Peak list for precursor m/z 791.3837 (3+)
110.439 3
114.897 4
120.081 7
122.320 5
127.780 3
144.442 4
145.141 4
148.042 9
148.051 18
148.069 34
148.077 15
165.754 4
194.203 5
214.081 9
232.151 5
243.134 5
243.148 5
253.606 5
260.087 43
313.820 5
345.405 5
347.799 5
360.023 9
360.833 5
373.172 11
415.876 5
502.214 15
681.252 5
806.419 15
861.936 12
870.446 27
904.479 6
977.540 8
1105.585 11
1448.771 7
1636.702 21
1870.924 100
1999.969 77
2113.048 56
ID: (+57.02)-SDLEMQYETLQEELM(+15.99)ALKK
Certainty: 35%
Explained peaks: y8 at 977.540, y9 at 1105.585, y12 at 1448.771, y13²⁺ at 806.419, y14²⁺ at 870.446, y15 at 1870.924, y16 at 1999.969, y17 at 2113.048, b2 at 260.087, b3 at 373.172, b4 at 502.214, y14-NH3²⁺ at 861.936, internal-LE at 243.134

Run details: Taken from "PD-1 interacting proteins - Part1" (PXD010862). This sample is of Mus musculus origin. Protein cleavage by trypsin. Measured on Orbitrap Fusion Lumos. Multiply charged fragments may be listed at their singly charged m/z, since the data were charge-deconvoluted.